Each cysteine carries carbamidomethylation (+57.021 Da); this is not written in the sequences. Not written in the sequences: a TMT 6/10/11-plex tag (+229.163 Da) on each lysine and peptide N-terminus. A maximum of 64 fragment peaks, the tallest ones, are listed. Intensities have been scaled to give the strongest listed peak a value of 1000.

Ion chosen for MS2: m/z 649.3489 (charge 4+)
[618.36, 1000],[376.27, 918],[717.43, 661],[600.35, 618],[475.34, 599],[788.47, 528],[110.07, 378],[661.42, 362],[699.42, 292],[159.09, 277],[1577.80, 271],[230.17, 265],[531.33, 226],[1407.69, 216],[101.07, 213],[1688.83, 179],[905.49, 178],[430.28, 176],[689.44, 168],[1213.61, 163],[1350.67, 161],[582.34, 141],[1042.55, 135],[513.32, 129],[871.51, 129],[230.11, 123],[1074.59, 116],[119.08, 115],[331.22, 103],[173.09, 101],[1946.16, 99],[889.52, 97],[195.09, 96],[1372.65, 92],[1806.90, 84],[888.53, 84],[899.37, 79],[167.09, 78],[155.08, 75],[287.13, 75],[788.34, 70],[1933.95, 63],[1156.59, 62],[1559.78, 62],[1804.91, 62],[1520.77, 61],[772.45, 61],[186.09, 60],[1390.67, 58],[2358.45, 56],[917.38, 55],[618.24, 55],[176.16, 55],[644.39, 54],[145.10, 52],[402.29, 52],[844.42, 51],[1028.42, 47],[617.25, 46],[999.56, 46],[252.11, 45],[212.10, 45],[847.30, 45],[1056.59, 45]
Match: TVTSVATQGLGHGNHDEWVK [99%]
Modifications: only the fixed ones
Elemental formula: C108[13C]8H182N30[15N]2O35
Precursor error: +0.4 ppm
Organism: Nematostella vectensis
Stretches of unproven order: none
Assignments: 101.07 = imm Q, 110.07 = imm H, 145.10 = internal AT-CO, 155.08 = internal AT-H2O, 159.09 = imm W, 167.09 = internal GH-CO, 173.09 = internal AT, 186.09 = internal QG, 195.09 = internal GH, 212.10 = internal TQ-H2O, 230.11 = internal TQ, 230.17 = intact tag, 252.11 = internal NH, 287.13 = internal TQG, 331.22 = b(1), 376.27 = y(1), 402.29 = a(2), 430.28 = b(2), 475.34 = y(2), 513.32 = b(3)-H2O, 531.33 = b(3), 600.35 = b(4)-H2O, 618.36 = b(4), 644.39 = y(3)-NH3, 661.42 = y(3), 689.44 = a(5), 699.42 = b(5)-H2O, 717.43 = b(5), 772.45 = y(4)-H2O, 788.47 = b(6), 844.42 = y(13)-H2O 2+, 871.51 = b(7)-H2O, 889.52 = b(7), 905.49 = y(5), 999.56 = b(8)-H2O, 1042.55 = y(6), 1056.59 = b(9)-H2O, 1074.59 = b(9), 1156.59 = y(7), 1213.61 = y(8), 1350.67 = y(9), 1390.67 = y(10)-NH3, 1407.69 = y(10), 1520.77 = y(11), 1559.78 = y(12)-H2O, 1577.80 = y(12), 1688.83 = y(13)-NH3, 1804.91 = b(16), 1806.90 = y(14), 1933.95 = b(17)

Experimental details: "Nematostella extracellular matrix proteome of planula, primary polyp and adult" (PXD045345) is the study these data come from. Material from Nematostella vectensis was analysed. The sample: material: decellularized mesoglea (extracellular matrix). The protein sample was treated with trypsin for digestion. The experiment used Q Exactive as its mass spectrometer.